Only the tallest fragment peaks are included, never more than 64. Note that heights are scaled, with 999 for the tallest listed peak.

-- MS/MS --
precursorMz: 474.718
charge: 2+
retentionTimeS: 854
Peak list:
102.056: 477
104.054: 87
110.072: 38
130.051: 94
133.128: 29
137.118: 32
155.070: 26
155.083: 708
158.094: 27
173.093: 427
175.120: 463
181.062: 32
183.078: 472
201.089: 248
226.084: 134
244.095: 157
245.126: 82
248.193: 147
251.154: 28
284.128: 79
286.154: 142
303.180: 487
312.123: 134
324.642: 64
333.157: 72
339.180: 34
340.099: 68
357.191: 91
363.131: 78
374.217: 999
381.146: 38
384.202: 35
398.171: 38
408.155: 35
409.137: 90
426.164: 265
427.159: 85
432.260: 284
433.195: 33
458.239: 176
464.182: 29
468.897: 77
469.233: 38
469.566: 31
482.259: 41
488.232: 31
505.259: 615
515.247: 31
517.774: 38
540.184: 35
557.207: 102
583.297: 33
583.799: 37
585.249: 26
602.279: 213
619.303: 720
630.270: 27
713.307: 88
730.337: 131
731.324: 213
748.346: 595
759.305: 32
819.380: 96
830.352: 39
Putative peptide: EAENMAQR
Reliability: very high, 99%
Next best: none
Share of listed intensity explained: 71%
Protein's organism: Homo sapiens
Stretches of unproven order: none
Ions assigned: 102.056 [a1] | 104.054 [immonium M] | 158.094 [y1-NH3] | 173.093 [a2] | 175.120 [y1] | 183.078 [b2-H2O] | 201.089 [b2] | 226.084 [int. EN-H2O] | 244.095 [int. EN] | 286.154 [y2-NH3] | 303.180 [y2] | 312.123 [b3-H2O] | 357.191 [y3-NH3] | 374.217 [y3] | 426.164 [b4-H2O] | 488.232 [y4-NH3] | 505.259 [y4] | 557.207 [b5-H2O] | 602.279 [y5-NH3] | 619.303 [y5] | 730.337 [y6-H2O] | 731.324 [y6-NH3] | 748.346 [y6] | 819.380 [y7]

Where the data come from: The sample under study is from Homo sapiens. The sample: extract: whole proteome; method: triplex SILAC (light/medium/heavy), basic reversed-phase fractionation, Q Exactive; silac mix: light lenalidomide 1 uM, medium lenalidomide 10 uM, heavy DMSO; fraction: 01. The sample was digested using trypsin. Fragmentation used: HCD.